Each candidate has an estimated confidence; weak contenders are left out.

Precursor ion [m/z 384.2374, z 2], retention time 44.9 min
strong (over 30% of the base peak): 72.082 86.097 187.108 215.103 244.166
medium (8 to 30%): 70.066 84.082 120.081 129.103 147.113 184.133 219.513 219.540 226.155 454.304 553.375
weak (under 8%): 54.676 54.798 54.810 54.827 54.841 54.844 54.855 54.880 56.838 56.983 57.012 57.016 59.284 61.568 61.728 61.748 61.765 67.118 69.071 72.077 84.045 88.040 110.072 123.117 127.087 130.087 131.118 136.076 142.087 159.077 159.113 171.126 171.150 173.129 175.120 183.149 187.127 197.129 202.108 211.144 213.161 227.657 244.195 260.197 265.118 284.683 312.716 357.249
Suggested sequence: DVVPLPK
Assignment confidence: 0.95
Calculated mass: 766.4589 Da; Mass error: +1.8 ppm; Share of listed intensity explained: 71%; Backbone bonds with an ion: 5 of 6; Protein match: Fatty acid synthase (FASN3, Q7PLB8); Measured neutral mass: 766.460 Da; Stretches of unproven order: D1-V2
Peak identities: 70.066 is imm P; 72.082 is imm V; 84.082 is imm K-NH3; 86.097 is imm L/I; 88.040 is a(1)+; 129.103 is y(1)-H2O+; 130.087 is y(1)-NH3+; 147.113 is y(1)+; 183.149 is internal PL-CO; 187.108 is a(2)+; 197.129 is internal VP; 211.144 is internal PL; 215.103 is b(2)+; 226.155 is y(2)-H2O+; 227.657 is y(4)++; 244.166 is y(2)+; 357.249 is y(3)+; 454.304 is y(4)+; 553.375 is y(5)+

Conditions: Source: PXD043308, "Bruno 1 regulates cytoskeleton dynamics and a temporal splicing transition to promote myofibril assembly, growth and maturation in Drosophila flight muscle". Source species: Drosophila melanogaster. Sample conditions: material: flight muscle. Protease: trypsin. Precursors were fragmented using HCD; instrument: Q Exactive HF.